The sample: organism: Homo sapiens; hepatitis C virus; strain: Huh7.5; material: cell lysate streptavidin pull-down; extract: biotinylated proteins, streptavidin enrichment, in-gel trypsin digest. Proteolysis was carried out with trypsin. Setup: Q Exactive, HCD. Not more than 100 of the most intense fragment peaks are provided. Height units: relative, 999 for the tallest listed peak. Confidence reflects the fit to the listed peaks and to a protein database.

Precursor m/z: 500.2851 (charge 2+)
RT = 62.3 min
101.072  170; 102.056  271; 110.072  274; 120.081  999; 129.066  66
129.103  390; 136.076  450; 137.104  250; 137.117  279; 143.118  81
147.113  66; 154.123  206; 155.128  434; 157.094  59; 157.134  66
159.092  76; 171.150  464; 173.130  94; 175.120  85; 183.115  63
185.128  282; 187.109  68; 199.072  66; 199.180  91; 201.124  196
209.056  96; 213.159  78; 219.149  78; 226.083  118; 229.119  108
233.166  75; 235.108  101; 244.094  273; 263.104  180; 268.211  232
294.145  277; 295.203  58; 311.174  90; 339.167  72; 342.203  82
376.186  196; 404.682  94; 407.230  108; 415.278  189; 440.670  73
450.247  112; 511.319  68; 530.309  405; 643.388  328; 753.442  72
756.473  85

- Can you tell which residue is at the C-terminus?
  Lysine, i.e. K.

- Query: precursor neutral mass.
  The calculation (m/z − 1.00728) × 2 returns 998.556 Da.

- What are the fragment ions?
  a1 102.056; immonium F 120.081; y1-H2O 137.117; y1 155.128; b2-H2O 226.083; b2 244.094; y2 268.211; b3-H2O 339.167; int(LLD) 342.203; int(LDF) 376.186; y3 415.278; y4 530.309; y5 643.388; y6 756.473

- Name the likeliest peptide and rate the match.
  ENLLDFIK(+8.01) - 0.99

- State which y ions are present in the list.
  y1, y2, y3, y4, y5 and y6.

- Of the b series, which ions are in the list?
  b2.

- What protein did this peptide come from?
  Protein disulfide-isomerase (P4HB, P07237, Homo sapiens), residues 223 to 230.